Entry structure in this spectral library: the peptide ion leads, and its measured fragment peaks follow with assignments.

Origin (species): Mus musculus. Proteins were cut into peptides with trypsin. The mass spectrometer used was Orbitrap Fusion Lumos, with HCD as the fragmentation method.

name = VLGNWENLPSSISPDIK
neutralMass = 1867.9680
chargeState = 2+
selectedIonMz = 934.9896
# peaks
110.071;0.04
129.102;0.06 y1-18
130.086;0.05 y1-17
147.113;0.10 y1
158.045;0.05
159.092;0.10 imm. W
185.165;0.17 a2
213.087;0.05 internal PD
213.160;0.13 b2
218.150;0.06
225.098;0.05
231.061;0.09
253.093;0.11
256.166;0.04
260.197;0.18 y2
273.072;0.06
285.156;0.06 internal LGN
300.120;0.05 internal SPD
316.130;0.04 internal WE
318.120;0.07
326.171;0.04 internal PDI
329.182;0.03
339.203;0.05
358.151;0.04 internal GNW
367.197;0.06 b4-17
370.088;0.03
375.224;0.04 y3
384.225;0.06 b4
385.207;0.05 internal LPSS
388.099;0.25
413.204;0.04 internal ISPD
430.172;0.06 internal NWE
448.240;0.06
472.240;0.04 internal PSSIS
472.276;0.40 y4
473.188;0.14
480.282;0.03
501.183;0.36
525.282;0.05
542.308;0.06 a5
553.276;0.07 b5-17
559.309;0.32 y5
570.304;0.04 b5
572.220;0.50
595.308;0.08
643.257;0.30
672.394;0.05 y6
682.318;0.04 b6-17
684.319;0.10
697.295;0.07
708.390;0.03
714.321;0.06
756.340;0.07
759.424;0.06 y7
771.401;0.05
779.329;0.03
796.362;0.06 b7-17
797.412;0.06
800.289;0.03
803.400;0.08
810.377;0.04
813.392;0.04 b7
825.283;0.03
827.403;0.04
846.459;0.05 y8
881.456;0.04
892.388;0.04
893.927;0.04
909.446;0.11 b8-17
915.317;0.03
924.350;0.04
925.355;0.05
925.497;0.04 y9-18
926.483;0.10
927.473;0.06
943.509;1.00 y9
991.448;0.04
992.454;0.05
1006.560;0.04
1023.424;0.03
1024.432;0.05
1056.594;0.14 y10
1105.538;0.04
1113.459;0.04
1121.583;0.05
1170.636;0.18 y11
1209.561;0.05
1218.586;0.04
1229.615;0.05
1230.622;0.07
1234.675;0.04
1266.117;0.03
1281.665;0.03 y12-18
1282.663;0.04 y12-17
1299.682;0.15 y12
1404.737;0.04
1468.737;0.06 y13-17
1485.757;0.06 y13
1616.920;0.03
1656.817;0.05 y15
END
Conf.: confident, 99%

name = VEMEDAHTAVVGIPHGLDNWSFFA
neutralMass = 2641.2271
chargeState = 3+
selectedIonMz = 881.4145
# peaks
110.071;0.02 imm. H
120.081;1.00 imm. F
129.102;0.01
130.060;0.02
130.065;0.24
136.076;0.02
147.113;0.02
159.092;0.07 imm. W
201.123;0.04 a2
207.113;0.02 internal SF-28
229.119;0.06 b2
235.107;0.02 internal SF
237.123;0.32 y2
267.149;0.08 internal FF-28
286.141;0.01 internal GLD
295.144;0.07 internal FF
376.116;0.01 internal MED
384.191;0.01 y3
388.099;0.03
439.176;0.02
501.184;0.03
521.086;0.02
572.219;0.05
604.230;0.01 b5
634.293;0.04 internal PHGLDN
643.257;0.04
715.678;0.01
760.337;0.04
784.328;0.02 a7
792.379;0.02
794.386;0.02
808.403;0.02
812.324;0.06 b7
820.372;0.04
822.398;0.02 b16^2+
855.370;0.01
872.367;0.01
878.938;0.04 b17^2+
889.393;0.08
907.405;0.04
913.373;0.04 b8
930.436;0.01
936.449;0.06 b18^2+
936.952;0.07 b18^2+ iso1
948.435;0.02
966.399;0.03 b9-18
972.455;0.01
980.478;0.02
984.408;0.09 b9
986.424;0.01
993.472;0.12 b19^2+
1008.444;0.01
1013.458;0.02
1036.467;0.05
1047.489;0.01
1047.986;0.02
1048.486;0.04
1051.518;0.02
1054.474;0.04
1055.478;0.05 a10
1056.494;0.20
1056.995;0.30
1059.500;0.02
1062.492;0.01
1064.510;0.01
1065.498;0.04
1072.510;0.04
1073.017;0.06
1077.515;0.03 y20^2+
1083.475;0.12 b10
1086.508;0.05 b20^2+
1108.022;0.02
1112.013;0.03
1116.030;0.02
1121.021;0.26 b21-18^2+
1124.538;0.01
1130.029;0.08 b21^2+
1158.571;0.02
1172.054;0.01
1173.550;0.01
1180.560;0.03
1182.546;0.11 b11
1186.550;0.02
1189.562;0.04
1194.560;0.07 b22-18^2+
1195.057;0.11 b22-17^2+
1201.548;0.01
1203.564;0.05 b22^2+
1207.572;0.02 y22^2+
1239.572;0.10 b12
1263.594;0.01
1305.633;0.01
1324.656;0.03 a13
1334.652;0.02 b13-18
1352.650;0.18 b13
1429.726;0.01
1430.703;0.01
1576.797;0.02
1586.754;0.02 b15
1587.769;0.02 b15 iso1
END
Conf.: confident, 99%

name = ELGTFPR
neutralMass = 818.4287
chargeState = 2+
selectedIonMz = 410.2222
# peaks
120.081;0.17 imm. F
129.066;0.01
129.102;0.01
130.065;0.01
131.082;0.04
132.081;0.10
136.076;0.62
141.066;0.02
144.081;0.11
147.113;0.01
148.076;0.01
155.045;0.01
157.134;0.04
159.077;0.03
160.076;0.30
161.107;0.03
167.082;0.02
171.092;0.01
172.076;0.08
175.119;0.07 y1
178.086;0.01
184.072;0.08
185.092;0.01
185.129;0.03
185.165;0.01
189.102;0.07
193.097;0.36
197.129;0.11
205.098;0.01
215.139;0.13 a2
217.098;0.07
221.092;0.02
225.124;0.04 b2-18
233.092;0.03
234.096;0.03
238.123;0.07
246.124;0.03
247.127;0.03
250.119;0.03
251.103;0.03
251.122;0.04
255.145;0.06 y2-17
260.140;0.01
262.091;0.01
262.140;0.03
263.122;0.01
263.140;0.01
272.172;0.14 y2
274.119;0.04
275.123;0.07
280.154;0.03 y5-18^2+
288.135;0.01
290.114;0.05
291.117;0.09
295.144;1.00
305.131;0.01
309.126;0.03
323.140;0.08
325.155;0.04
334.176;0.01
336.143;0.04
352.166;0.02
353.170;0.16
354.147;0.01
363.154;0.01
365.182;0.02
375.224;0.02
381.164;0.01
382.140;0.01
383.193;0.01 b4-18
392.184;0.02
393.163;0.02
402.214;0.01 y3-17
419.241;0.11 y3
484.256;0.01
488.247;0.02
520.288;0.03 y4
533.288;0.01
538.288;0.03
559.300;0.04 y5-18
577.310;0.23 y5
637.357;0.02
690.396;0.01 y6
708.393;0.02
END
Conf.: confident, 99%